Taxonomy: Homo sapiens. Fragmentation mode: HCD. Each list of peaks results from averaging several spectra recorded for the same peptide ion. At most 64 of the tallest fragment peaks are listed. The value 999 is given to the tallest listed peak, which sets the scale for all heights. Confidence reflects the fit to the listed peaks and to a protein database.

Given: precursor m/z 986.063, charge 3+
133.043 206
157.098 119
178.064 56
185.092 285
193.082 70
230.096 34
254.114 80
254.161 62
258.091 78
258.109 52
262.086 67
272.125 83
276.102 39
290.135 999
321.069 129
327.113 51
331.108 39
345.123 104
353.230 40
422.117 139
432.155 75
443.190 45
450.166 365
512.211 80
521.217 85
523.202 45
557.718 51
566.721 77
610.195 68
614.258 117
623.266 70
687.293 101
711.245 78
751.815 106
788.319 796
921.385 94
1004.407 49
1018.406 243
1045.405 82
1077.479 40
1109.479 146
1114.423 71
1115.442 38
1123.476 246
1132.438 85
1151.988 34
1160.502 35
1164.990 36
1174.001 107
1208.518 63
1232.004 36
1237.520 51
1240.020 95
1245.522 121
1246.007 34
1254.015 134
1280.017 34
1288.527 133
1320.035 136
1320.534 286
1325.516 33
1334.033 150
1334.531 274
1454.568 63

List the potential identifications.
- RPVC[Carbamidomethyl]C[Carbamidomethyl]DPC[Carbamidomethyl]SLQEGC[Carbamidomethyl]C[Carbamidomethyl]RPITC[Carbamidomethyl]C[Carbamidomethyl]PSS, 0.99

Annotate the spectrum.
[(133.04, "C(cam) immonium"), (157.10, "int PS-CO"), (185.09, "int PS"), (193.08, "y2"), (230.10, "int PC[Carbamidomethyl]-CO"), (254.16, "b2"), (258.09, "int PC[Carbamidomethyl]"), (258.11, "int QE"), (262.09, "int TC[Carbamidomethyl]"), (272.13, "y3-H2O"), (290.14, "y3"), (321.07, "int C[Carbamidomethyl]C[Carbamidomethyl]"), (327.11, "int PC[Carbamidomethyl]S-H2O"), (345.12, "int PC[Carbamidomethyl]S"), (353.23, "b3"), (422.12, "int TC[Carbamidomethyl]C[Carbamidomethyl]"), (432.16, "y4-H2O"), (443.19, "b7^2"), (450.17, "y4"), (523.20, "b8^2"), (557.72, "b9-H2O^2"), (566.72, "b9^2"), (610.20, "y5"), (614.26, "b10-H2O^2"), (623.27, "b10^2"), (687.29, "b11^2"), (711.25, "y6"), (751.82, "b12^2"), (788.32, "b6"), (921.39, "y8"), (1018.41, "b16^2"), (1045.41, "b8"), (1077.48, "y9"), (1114.42, "b9-H2O"), (1115.44, "b9-H2O isotope"), (1123.48, "b18^2"), (1132.44, "b9"), (1164.99, "b19-H2O^2"), (1174.00, "b19^2"), (1237.52, "y10"), (1245.52, "b10"), (1254.02, "b20^2"), (1325.52, "b21-NH3^2"), (1334.03, "b21^2"), (1334.53, "b21^2 isotope"), (1454.57, "y12")]

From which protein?
Keratin-associated protein 2-1 (KRTAP2-1, Q9BYU5), residues 60 to 83; it is shared, with other genes numbering 3.

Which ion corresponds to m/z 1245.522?
What appears at m/z 1245.522 is b10, namely the first 10 residues (RPVCCDPCSL), charge 1+.

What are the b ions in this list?
b2, b3, b6, b7, b8, b9, b10, b11, b12, b16, b18, b19, b20 and b21.

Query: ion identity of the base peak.
m/z 290.135 is assigned as y3, that is, the last 3 residues (PSS), charge 1+.